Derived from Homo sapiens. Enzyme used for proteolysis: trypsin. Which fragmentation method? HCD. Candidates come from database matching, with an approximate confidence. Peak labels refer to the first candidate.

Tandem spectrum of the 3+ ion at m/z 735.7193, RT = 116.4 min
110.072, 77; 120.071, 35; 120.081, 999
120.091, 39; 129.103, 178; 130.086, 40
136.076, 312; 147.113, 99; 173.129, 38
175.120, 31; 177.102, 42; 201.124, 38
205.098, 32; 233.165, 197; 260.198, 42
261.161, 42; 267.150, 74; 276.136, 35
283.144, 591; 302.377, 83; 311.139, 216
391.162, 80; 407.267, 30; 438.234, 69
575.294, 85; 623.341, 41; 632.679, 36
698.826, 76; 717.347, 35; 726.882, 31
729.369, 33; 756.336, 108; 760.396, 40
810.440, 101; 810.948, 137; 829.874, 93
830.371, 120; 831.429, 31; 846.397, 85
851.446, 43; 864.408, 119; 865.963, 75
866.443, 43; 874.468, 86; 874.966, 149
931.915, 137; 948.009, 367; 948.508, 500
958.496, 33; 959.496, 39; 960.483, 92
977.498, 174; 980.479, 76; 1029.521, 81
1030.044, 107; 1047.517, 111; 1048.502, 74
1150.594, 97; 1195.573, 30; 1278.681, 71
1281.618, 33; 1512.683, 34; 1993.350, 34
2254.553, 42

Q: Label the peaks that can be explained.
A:
* 147.113 = y1
* 438.234 = y3
* 575.294 = y4
* 851.446 = y6
* 980.479 = y7
* 1150.594 = y9
* 1278.681 = y10
* 810.440 = y13(2+)
* 874.468 = y14(2+)
* 948.009 = y15(2+)
* 1029.521 = y16(2+)
* 311.139 = b2
* 129.103 = y1-H2O
* 130.086 = y1-NH3
* 865.963 = y14-NH3(2+)
* 283.144 = a2
* 276.136 = int. FQ
* 391.162 = int. FQD
* 110.072 = imm(H)
* 120.081 = imm(F)
* 136.076 = imm(Y)
* 810.948 = y13(2+) iso1
* 874.966 = y14(2+) iso1
* 948.508 = y15(2+) iso1

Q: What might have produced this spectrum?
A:
* FYFQDLIKGIEYLHYQK - 0.99

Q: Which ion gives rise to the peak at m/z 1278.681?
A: That's y10 at m/z 1278.681, in other words the last 10 residues (KGIEYLHYQK), charge 1+.

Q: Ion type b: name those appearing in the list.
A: b2.